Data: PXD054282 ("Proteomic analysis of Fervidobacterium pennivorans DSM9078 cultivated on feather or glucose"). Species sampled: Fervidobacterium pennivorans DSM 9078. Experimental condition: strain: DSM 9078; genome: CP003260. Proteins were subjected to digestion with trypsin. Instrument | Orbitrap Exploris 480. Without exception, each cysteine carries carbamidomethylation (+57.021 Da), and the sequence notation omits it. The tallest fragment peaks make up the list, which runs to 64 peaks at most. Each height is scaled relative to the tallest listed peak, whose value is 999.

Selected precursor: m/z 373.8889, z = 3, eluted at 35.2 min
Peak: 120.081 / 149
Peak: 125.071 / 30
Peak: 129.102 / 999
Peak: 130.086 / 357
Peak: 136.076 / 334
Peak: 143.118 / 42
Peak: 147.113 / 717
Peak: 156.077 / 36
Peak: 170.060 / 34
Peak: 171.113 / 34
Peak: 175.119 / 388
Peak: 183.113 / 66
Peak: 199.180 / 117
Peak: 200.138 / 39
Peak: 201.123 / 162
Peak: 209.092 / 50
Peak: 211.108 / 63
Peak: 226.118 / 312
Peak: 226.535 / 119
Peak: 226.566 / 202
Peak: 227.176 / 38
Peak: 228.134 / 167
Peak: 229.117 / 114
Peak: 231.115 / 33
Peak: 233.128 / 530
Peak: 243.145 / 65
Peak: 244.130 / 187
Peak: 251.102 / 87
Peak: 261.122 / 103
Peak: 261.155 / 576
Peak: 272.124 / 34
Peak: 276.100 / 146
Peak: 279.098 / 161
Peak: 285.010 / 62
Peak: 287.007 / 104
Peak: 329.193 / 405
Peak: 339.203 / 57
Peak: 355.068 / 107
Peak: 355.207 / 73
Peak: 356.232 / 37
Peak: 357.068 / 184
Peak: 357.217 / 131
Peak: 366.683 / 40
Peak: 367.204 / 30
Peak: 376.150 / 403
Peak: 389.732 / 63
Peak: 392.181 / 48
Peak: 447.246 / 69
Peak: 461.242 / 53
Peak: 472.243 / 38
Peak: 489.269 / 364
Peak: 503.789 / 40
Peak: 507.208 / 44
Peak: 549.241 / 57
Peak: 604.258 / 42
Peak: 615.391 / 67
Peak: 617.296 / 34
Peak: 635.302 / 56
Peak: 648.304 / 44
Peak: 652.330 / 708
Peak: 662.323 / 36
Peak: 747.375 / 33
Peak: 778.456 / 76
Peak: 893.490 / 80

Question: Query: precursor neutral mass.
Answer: The neutral mass is 1118.645 Da, from (m/z − 1.00728) × 3.

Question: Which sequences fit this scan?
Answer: {"ILDYNRVVK": "near certain"}

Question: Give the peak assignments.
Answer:
m/z 129.10: y1-H2O
m/z 130.09: y1-NH3
m/z 136.08: immonium Y
m/z 147.11: y1
m/z 199.18: a2
m/z 227.18: b2
m/z 389.73: y6++
m/z 447.25: y7++
m/z 503.79: y8++
m/z 615.39: y5
m/z 778.46: y6
m/z 893.49: y7